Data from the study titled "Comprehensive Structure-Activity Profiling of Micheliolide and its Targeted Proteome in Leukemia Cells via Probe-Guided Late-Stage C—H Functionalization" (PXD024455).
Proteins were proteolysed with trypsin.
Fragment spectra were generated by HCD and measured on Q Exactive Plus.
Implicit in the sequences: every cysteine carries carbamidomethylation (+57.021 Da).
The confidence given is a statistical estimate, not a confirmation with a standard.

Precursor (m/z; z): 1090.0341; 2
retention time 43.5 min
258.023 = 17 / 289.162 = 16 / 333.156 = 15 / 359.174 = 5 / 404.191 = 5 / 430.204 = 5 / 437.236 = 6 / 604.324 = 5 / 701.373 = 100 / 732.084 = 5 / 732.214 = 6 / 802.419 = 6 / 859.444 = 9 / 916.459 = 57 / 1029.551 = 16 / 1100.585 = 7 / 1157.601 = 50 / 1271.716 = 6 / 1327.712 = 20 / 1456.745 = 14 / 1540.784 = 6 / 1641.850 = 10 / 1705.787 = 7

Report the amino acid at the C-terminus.
Arginine, symbol R.

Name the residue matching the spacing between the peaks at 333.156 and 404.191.
Gap: 71.035 | Match: alanine (A) | Residue mass: 71.037

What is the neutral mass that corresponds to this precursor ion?
The value is 2178.054 Da, the product of (m/z − 1.00728) and 2.

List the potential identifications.
  FGQAATM[+15.9949]EGIGAIGGTPPAFNR, 99%

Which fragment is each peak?
ion	m/z
y2	289.162
b3	333.156
b4	404.191
y5	604.324
y6	701.373
y7	802.419
y8	859.444
y9	916.459
y10	1029.551
y11	1100.585
y12	1157.601
y14	1327.712
y15	1456.745

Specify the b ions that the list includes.
b3 and b4.

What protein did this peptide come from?
Non-POU domain-containing octamer-binding protein (NONO, Q15233), residues 435 to 456.